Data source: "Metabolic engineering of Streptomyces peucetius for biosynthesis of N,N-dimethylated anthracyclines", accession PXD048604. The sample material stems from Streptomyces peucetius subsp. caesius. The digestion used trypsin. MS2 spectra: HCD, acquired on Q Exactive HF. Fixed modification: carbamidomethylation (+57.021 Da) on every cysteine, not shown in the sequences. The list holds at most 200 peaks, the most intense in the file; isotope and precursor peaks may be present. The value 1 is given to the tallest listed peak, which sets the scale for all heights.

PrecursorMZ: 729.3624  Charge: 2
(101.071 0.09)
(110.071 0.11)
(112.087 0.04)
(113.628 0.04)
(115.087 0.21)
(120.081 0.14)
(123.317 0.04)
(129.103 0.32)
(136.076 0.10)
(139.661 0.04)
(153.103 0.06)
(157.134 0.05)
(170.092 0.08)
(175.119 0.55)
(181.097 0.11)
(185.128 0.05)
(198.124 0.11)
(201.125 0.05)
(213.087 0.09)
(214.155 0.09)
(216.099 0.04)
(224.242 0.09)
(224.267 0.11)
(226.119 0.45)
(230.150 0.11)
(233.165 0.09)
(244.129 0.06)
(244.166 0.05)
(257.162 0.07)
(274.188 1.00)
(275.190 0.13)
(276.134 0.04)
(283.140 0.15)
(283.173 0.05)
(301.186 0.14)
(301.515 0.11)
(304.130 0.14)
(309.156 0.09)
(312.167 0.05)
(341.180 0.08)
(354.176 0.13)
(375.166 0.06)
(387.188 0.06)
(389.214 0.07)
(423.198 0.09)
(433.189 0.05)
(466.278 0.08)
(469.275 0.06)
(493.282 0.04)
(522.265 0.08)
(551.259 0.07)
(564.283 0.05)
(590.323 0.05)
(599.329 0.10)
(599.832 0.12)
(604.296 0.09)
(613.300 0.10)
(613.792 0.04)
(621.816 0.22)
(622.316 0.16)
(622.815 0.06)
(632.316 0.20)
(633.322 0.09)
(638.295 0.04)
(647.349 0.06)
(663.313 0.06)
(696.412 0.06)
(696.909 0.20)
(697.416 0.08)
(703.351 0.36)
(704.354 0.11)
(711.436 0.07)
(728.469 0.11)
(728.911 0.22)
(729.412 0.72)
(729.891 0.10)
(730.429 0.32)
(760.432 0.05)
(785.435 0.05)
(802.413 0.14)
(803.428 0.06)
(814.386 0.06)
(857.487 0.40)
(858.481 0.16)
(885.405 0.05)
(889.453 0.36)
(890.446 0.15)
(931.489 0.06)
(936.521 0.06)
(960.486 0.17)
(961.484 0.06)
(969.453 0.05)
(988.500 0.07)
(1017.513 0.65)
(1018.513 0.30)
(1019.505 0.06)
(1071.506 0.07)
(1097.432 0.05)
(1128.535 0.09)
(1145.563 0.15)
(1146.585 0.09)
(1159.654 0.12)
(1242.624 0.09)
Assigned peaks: 175.119: y1, 274.188: y2, 389.214: y3, 632.316: y5, 703.351: y6, 889.453: y8, 960.486: y9, 1017.513: y10, 1145.563: y11, 1242.624: y12, 621.816: y12^2, 216.099: b3, 257.162: y2-NH3, 1128.535: y11-NH3, 564.283: y11-H2O^2, 613.300: y12-NH3^2, 423.198: b5-H2O, 551.259: b7-H2O, 638.295: b8-H2O, 198.124: int. PQ-CO, 226.119: int. PQ, 283.140: int. PQG, 354.176: int. PQGA, 101.071: immonium Q, 112.087: immonium R-NH3, 275.190: y2+i, 622.316: y12^2+i, 622.815: y12^2+2i, 633.322: y5+i, 704.354: y6+i, 961.484: y9+i, 1018.513: y10+i
What it could be: {"GGTPQGASVAGWDVR": "firm"}
Modifications: none
Calculated mass: 1456.7059 Da
Intensity explained: 46%
Bonds covered: 10 of 14
Neutral mass: 1456.710 Da
Residues whose order the peaks leave open: G1-T3, S8-V9, G11-W12